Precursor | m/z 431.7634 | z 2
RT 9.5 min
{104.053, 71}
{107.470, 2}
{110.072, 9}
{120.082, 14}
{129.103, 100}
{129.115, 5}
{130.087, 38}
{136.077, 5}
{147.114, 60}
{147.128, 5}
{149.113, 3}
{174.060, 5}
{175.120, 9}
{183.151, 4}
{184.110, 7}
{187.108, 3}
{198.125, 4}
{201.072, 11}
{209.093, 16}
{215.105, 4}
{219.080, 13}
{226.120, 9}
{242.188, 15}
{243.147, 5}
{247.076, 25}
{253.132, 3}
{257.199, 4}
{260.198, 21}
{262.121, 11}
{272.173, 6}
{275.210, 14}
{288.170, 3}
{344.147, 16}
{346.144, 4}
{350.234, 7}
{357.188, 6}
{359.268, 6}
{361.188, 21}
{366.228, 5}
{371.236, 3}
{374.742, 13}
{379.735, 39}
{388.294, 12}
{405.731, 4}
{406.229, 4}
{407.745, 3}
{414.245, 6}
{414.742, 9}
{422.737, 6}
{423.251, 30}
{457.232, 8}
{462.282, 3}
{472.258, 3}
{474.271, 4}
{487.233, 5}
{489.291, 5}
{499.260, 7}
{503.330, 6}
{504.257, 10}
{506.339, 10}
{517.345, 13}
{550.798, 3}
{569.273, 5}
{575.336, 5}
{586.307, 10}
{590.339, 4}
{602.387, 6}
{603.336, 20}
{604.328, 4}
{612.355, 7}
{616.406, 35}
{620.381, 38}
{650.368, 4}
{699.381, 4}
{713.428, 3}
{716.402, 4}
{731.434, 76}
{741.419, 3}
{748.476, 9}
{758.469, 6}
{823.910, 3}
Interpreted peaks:
| m/z | ion |
|---|---|
| 120.08 | immonium F |
| 129.10 | y(1)-H2O |
| 130.09 | y(1)-NH3 |
| 147.11 | y(1) |
| 226.12 | b(2)-NH3 |
| 242.19 | y(2)-H2O |
| 243.15 | b(2) |
| 260.20 | y(2) |
| 357.19 | b(3) |
| 359.27 | y(3) |
| 361.19 | int(NFV) |
| 366.23 | y(6)-NH3++ |
| 374.74 | y(6)++ |
| 423.25 | precursor-NH3++ |
| 474.27 | int(NFVI) |
| 487.23 | b(4)-NH3 |
| 504.26 | b(4) |
| 506.34 | y(4) |
| 575.34 | a(5) |
| 586.31 | b(5)-NH3 |
| 603.34 | b(5) |
| 620.38 | y(5) |
| 699.38 | b(6)-NH3 |
| 748.48 | y(6) |
Proposed peptide: NKNFVIK
How sure: secure
Mods: none; Molecular formula: C40H67N11O10; Matched intensity: 45%; Bond coverage: 6 of 6; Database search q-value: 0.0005; Measured neutral mass: 861.512 Da; Residues the ladder does not order: none

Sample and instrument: The analysed material came from Acididesulfobacillus acetoxydans. Protease for the digest: trypsin. MS/MS on Orbitrap Exploris 480, fragmentation by HCD.